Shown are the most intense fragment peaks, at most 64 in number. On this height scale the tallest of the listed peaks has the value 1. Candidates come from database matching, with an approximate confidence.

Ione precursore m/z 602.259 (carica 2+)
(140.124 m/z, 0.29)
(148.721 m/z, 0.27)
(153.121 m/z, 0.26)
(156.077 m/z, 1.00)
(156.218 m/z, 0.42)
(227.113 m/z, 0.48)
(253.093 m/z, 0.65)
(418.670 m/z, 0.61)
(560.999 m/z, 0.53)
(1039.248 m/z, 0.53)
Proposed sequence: HDGASSDGHLAH
Confidence: 75%
Fragment ions: 156.077 = y1, 227.113 = y2, 253.093 = b2

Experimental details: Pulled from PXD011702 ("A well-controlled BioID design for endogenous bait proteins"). Sample: Homo sapiens. The sample: strain: HCT116; material: cells; treatment: doxorubicin and biotin; dose: doxorubicin 1 µM; biotin 50 µM; time: 24 h; medium: McCoy's 5A with dialyzed FBS; extract: streptavidin enrichment of biotinylated proteins. Digestion enzyme: trypsin. Instrument: Q Exactive. The software merged each recognised isotope cluster into one peak at charge 1.